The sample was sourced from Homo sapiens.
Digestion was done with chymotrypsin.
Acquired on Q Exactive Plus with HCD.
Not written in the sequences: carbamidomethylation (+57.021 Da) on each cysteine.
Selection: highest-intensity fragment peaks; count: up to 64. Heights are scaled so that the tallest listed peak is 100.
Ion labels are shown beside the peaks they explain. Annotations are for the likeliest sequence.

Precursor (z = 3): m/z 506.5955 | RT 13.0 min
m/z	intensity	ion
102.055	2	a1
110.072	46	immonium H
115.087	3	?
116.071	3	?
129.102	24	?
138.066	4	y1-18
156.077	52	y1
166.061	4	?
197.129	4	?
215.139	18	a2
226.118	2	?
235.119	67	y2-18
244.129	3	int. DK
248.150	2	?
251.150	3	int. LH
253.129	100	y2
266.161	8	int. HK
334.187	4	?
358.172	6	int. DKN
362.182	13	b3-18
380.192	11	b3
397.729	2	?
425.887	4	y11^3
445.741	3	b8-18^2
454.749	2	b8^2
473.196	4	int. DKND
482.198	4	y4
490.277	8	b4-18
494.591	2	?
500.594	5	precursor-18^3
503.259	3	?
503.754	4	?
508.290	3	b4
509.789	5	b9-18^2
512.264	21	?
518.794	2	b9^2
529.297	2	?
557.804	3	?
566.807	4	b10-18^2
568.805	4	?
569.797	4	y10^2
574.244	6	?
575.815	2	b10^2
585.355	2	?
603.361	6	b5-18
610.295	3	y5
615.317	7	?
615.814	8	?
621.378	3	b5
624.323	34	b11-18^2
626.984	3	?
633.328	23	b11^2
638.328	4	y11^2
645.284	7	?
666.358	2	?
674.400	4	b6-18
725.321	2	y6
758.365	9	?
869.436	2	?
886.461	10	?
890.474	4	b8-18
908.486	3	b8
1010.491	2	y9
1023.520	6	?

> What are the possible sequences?
- ELHKLATDKNDPH (0.99)